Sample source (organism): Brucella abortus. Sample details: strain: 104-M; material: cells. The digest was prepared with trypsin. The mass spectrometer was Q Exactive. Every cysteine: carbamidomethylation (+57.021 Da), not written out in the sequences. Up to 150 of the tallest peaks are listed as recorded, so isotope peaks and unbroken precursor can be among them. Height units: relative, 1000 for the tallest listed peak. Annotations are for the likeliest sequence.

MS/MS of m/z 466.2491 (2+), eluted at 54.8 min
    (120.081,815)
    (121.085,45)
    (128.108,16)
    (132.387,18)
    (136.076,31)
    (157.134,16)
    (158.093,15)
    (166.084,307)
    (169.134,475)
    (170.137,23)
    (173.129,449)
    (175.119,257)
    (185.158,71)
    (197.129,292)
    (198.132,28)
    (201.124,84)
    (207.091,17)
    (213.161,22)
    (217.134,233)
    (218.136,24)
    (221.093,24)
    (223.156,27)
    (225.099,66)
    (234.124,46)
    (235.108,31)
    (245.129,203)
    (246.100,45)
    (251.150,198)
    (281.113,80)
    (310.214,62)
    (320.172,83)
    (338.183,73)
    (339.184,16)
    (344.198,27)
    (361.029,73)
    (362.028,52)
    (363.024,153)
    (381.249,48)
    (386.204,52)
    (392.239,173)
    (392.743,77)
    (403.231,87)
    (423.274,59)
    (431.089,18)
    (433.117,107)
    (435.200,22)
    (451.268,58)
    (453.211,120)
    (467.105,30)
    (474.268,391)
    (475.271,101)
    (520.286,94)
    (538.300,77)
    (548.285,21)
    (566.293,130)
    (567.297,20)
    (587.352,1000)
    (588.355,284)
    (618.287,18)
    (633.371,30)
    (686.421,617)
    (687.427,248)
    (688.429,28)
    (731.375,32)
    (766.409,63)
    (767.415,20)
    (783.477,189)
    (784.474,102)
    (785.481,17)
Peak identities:
166.08  y1 +F
281.11  y2 +D
618.29  y5 +HSI
731.38  y6 +I
201.12  b2 +SI
451.27  b4 +IH
538.30  b5 +S
766.41  b7 +ID
217.13  b4-H2O 2+
520.29  b5-H2O
633.37  b6-H2O
173.13  a2
423.27  a4
320.17  int IHS-H2O
338.18  int IHS
453.21  int HSID
120.08  immonium F
121.09  immonium F isotope
339.18  int IHS isotope
767.42  b7 isotope
Suggested sequence: SIIHSIDF [99%]
PTMs: none | Formula: C43H66N10O13 | Matched intensity: 31% | Protein: LldD, L-lactate dehydrogenase (lldD, Q579D8) | Protein's organism: Brucella abortus | Observed mass: 930.484 Da
Looks chimeric with: FPVLALDR, 2+, precursor 465.78. Ions: y1 175.12, b2 245.13, b3 344.20, y3 403.23, y4 474.27, y5 587.35, y6 686.42, y7 783.48